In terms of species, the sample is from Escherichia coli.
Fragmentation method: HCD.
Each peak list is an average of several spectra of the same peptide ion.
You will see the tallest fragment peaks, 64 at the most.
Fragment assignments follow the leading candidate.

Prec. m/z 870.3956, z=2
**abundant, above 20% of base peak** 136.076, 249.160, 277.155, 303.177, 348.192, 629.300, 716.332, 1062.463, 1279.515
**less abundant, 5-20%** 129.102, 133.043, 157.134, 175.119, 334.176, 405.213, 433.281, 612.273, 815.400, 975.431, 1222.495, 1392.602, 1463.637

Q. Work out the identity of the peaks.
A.
ion	m/z
y1	175.12
y2	303.18
y5	629.30
y6	716.33
y7	815.40
y8	975.43
y9	1062.46
y10	1222.50
y11	1279.52
y12	1392.60
y13	1463.64
b2	277.16
b3	348.19
y5-NH3	612.27
a2	249.16
immonium C(cam)	133.04
immonium Y	136.08

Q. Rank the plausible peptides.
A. YLAIGC[Carbamidomethyl]SC[Carbamidomethyl]VSPNDQR (confidence 0.99)

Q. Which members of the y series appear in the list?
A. y1, y2, y5, y6, y7, y8, y9, y10, y11, y12 and y13.

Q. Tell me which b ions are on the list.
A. b2 and b3.